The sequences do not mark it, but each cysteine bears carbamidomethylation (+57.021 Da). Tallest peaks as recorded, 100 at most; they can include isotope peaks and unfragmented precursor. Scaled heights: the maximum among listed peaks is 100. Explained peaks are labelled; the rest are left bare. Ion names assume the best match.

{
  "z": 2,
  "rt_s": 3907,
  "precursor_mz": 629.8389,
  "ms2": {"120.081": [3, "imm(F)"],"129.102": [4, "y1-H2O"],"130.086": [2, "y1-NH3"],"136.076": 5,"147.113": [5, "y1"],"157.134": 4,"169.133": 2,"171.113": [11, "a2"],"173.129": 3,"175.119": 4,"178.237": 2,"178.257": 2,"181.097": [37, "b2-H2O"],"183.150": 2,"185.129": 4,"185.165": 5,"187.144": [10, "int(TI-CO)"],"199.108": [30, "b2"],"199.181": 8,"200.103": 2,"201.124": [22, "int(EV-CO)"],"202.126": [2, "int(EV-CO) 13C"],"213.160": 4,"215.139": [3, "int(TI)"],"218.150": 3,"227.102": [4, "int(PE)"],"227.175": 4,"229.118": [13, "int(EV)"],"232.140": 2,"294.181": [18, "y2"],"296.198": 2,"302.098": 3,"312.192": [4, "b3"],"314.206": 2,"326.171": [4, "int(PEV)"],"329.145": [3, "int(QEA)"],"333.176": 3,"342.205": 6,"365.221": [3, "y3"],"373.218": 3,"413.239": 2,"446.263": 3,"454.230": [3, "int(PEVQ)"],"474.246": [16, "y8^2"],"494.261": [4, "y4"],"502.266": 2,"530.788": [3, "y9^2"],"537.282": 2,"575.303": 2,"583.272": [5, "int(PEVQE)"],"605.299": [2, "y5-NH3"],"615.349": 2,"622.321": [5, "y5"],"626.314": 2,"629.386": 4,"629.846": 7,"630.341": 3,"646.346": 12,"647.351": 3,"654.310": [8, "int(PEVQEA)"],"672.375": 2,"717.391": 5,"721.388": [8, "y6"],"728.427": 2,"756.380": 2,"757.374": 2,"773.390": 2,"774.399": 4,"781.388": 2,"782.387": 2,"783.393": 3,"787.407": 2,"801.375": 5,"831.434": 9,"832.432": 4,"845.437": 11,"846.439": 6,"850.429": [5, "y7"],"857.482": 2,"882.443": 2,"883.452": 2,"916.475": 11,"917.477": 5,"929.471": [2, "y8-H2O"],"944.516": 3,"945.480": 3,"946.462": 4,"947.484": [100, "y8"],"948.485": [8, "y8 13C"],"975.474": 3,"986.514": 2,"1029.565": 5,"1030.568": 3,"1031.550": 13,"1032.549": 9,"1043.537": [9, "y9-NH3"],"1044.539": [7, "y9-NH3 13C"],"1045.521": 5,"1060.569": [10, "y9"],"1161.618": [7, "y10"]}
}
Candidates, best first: {"PTIPEVQEAFK": 0.99}
Elemental formula: C58H91N13O18; Explained intensity: 60%; Bonds covered: 10 of 10; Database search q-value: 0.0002; Termini: one end was not made by the enzyme; Order not shown by the fragments: none

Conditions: Taxonomy: Moorella thermoacetica ATCC 39073. Sample conditions: strain: ATCC 39073. The sample was digested using trypsin. Peptides were fragmented with HCD and the spectra were recorded on Orbitrap Fusion Lumos.